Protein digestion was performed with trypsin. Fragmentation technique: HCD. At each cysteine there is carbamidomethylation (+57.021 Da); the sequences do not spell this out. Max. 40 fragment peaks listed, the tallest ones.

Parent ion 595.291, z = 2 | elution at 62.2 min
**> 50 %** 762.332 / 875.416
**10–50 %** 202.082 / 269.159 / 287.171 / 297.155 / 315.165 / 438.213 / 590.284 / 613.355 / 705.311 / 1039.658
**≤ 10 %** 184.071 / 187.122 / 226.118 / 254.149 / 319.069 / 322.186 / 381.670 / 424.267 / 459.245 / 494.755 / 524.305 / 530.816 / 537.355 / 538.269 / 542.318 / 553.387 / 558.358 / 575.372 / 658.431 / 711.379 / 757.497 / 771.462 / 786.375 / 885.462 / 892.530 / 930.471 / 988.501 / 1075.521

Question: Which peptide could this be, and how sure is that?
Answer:
  (carb)-ASLLGDMHFR - 0.99

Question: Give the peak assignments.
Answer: y2 at 322.186; y3 at 459.245; y4 at 590.284; y5 at 705.311; y6 at 762.332; y6^2 at 381.670; y7 at 875.416; y7^2 at 438.213; y8 at 988.501; y8^2 at 494.755; y9^2 at 538.269; b2 at 202.082; b3 at 315.165; b2-H2O at 184.071; b3-H2O at 297.155; a3 at 287.171

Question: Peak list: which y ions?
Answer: y2, y3, y4, y5, y6, y7, y8 and y9.